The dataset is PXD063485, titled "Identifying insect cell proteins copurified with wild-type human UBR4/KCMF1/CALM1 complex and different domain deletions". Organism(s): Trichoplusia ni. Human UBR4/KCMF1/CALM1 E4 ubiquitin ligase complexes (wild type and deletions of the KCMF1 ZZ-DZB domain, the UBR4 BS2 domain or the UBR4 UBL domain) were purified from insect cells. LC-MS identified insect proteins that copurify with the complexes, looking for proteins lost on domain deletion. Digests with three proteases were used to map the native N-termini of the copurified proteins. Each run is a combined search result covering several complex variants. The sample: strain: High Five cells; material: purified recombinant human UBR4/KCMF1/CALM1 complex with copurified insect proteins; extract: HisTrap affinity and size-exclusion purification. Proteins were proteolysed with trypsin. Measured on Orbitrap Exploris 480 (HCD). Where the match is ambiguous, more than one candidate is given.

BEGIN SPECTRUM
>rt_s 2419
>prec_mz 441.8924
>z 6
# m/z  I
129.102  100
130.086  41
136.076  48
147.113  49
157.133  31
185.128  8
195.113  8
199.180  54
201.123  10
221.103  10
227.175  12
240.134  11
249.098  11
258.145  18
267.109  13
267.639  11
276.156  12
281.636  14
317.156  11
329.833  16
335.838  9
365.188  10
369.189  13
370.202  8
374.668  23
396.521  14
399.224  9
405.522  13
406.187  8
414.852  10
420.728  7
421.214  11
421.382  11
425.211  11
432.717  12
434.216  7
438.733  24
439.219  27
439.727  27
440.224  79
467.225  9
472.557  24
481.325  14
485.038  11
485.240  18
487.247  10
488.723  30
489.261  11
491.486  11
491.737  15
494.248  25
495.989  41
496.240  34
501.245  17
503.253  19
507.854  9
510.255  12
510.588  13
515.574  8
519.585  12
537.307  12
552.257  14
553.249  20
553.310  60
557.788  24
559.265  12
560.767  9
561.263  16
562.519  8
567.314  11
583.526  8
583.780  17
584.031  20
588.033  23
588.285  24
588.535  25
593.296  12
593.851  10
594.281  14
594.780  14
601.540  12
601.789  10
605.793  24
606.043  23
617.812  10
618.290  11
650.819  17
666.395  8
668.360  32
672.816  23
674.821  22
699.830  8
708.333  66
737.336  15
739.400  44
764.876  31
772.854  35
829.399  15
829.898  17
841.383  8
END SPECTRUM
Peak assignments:
ion	m/z
y1	147.11
y2	276.16
y3	439.22
y4	567.31
y5	668.36
y6	739.40
y6(2+)	370.20
y7(2+)	438.73
y8(2+)	503.25
y8(3+)	335.84
y9(2+)	560.77
y11(2+)	674.82
y13(3+)	519.59
b2	227.18
b6	666.40
b7(2+)	399.22
y1-H2O	129.10
y1-NH3	130.09
y2-H2O	258.15
y3-H2O	421.21
y8-H2O(2+)	494.25
y9-NH3(2+)	552.26
a2	199.18
internal-PRD	369.19
internal-MRH	425.21
internal-APRD	440.22
Y immonium	136.08
Sequence: LLAPRDMRHHADLDEHATKYEK
Confidence: 0.99
Precursor mass error: -0.9 ppm
Matched intensity: 37%
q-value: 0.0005
Species: Trichoplusia ni
Observed mass: 2645.311 Da
Order taken from the database: A3-D6, R8-H9, H10-A11, D12-L13